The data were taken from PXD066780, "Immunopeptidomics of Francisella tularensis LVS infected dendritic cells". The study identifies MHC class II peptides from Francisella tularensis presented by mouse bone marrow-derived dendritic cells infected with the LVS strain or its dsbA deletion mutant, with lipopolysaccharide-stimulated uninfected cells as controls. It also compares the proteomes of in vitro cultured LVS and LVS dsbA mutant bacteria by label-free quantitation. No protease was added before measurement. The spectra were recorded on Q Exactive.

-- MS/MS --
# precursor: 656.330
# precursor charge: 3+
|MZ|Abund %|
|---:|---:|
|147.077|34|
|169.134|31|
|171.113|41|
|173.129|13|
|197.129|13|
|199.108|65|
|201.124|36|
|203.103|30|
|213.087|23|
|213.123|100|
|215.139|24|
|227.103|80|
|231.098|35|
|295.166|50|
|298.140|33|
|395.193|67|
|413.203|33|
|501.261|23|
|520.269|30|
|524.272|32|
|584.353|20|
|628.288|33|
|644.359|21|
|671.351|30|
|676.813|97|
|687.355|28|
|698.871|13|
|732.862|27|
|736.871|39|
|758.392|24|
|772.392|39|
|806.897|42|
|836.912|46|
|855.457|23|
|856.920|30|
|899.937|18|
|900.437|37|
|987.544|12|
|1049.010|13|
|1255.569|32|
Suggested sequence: VTNLRKM(ox)GAPEAGMAEYL - very likely
Formula: C84H139N23O27S2
Monoisotopic mass: 1965.9652 Da
Intensity explained: 22%
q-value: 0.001
Source protein: Ferritin heavy chain (Fth1, P09528)
Species: Mus musculus
Measured neutral mass: 1965.968 Da
Peak labels: y2 (295.166), b16++ (836.912), b15++ (772.392), b14++ (736.871), b2 (201.124), b3-NH3 (298.140), b13++ (671.351), b5 (584.353), a2 (173.129), b9 (987.544)